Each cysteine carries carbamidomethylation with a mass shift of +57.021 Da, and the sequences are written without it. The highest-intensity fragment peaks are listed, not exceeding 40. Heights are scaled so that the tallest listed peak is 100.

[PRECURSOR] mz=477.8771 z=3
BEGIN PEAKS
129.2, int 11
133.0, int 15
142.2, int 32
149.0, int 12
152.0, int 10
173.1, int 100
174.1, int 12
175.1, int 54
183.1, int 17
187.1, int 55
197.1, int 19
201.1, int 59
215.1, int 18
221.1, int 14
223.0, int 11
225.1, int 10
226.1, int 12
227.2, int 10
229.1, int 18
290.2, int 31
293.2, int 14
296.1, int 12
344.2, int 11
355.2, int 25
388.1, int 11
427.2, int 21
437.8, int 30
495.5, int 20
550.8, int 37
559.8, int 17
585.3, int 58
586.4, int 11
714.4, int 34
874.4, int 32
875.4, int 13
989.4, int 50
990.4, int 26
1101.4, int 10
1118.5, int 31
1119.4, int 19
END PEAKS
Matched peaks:
585.3 y5
187.1 a2
175.1 y1
989.4 y8
714.4 y6
874.4 y7
290.2 y2
1118.5 y9
437.8 y7^2
990.4 y8 iso1
427.2 y3
495.5 y8^2
1119.4 y9 iso1
197.1 b2-H2O
215.1 b2
559.8 y9^2
293.2 y5^2
875.4 y7 iso1
586.4 y5 iso1
Candidate sequences:
1) ITVEDCEGTHDR [confident, 99%]
Modified residues: only the fixed ones
Formula: C56H90N18O24S
Calculated mass: 1430.6096 Da
Precursor mass error: -0.1 ppm
Matched intensity: 55%
Bonds covered: 9 of 11
Source protein: Pyruvate kinase (pyk, I7GAS3)
Position in protein: 93-104
Species: Mycolicibacterium smegmatis

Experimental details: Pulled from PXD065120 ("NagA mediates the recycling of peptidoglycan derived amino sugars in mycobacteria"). Organism: Mycolicibacterium smegmatis. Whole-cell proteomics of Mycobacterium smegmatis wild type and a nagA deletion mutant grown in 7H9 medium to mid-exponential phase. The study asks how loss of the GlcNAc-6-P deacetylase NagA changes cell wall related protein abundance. Protein cleavage by trypsin. Measured on Orbitrap Fusion. Fragments were measured at unit resolution, so match them within 0.5 m/z.